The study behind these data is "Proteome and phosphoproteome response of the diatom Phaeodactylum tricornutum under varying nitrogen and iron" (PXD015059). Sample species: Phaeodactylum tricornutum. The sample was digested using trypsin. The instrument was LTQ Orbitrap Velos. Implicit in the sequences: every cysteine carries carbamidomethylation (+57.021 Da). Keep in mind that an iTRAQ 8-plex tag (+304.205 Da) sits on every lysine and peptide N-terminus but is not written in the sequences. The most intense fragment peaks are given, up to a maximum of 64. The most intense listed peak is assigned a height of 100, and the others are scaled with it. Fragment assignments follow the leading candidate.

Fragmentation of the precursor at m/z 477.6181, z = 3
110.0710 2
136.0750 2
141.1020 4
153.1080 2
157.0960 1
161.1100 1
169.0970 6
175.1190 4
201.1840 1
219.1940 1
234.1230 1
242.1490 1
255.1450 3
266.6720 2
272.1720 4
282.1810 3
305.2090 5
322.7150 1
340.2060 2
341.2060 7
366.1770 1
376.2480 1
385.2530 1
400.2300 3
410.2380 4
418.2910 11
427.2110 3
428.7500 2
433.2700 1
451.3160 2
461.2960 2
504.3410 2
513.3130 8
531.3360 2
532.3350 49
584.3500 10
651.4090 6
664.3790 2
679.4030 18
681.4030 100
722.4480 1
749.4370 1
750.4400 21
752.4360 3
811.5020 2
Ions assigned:
- 175.1190: y1 +R
- 272.1720: y2 +P
- 400.2300: y3 +Q
- 513.3130: y4 +I
- 584.3500: y5 +A
- 681.4030: y6 +P
- 341.2060: y6++
- 752.4360: y7 +A
- 418.2910: b1 +L
- 532.3350: b2 +N
- 679.4030: b3 +F
- 750.4400: b4 +A
- 255.1450: y2-NH3
- 664.3790: y6-NH3
- 504.3410: a2
- 651.4090: a3
- 722.4480: a4
- 141.1020: internal-AP-CO
- 169.0970: internal-AP
- 242.1490: internal-IQ
- 282.1810: internal-PAI
- 410.2380: internal-PAIQ
- 305.2090: tag ion
Suggested sequence: LNFAPAIQPR [0.99]
Modified residues: only the fixed ones
Molecular formula: C59[13C]7H107N18[15N]O16
Theoretical neutral mass: 1429.8348 Da
Precursor error: -1.7 ppm
Share of listed intensity explained: 89%
Cleavages seen: 9 of 9
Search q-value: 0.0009
Order taken from the database: none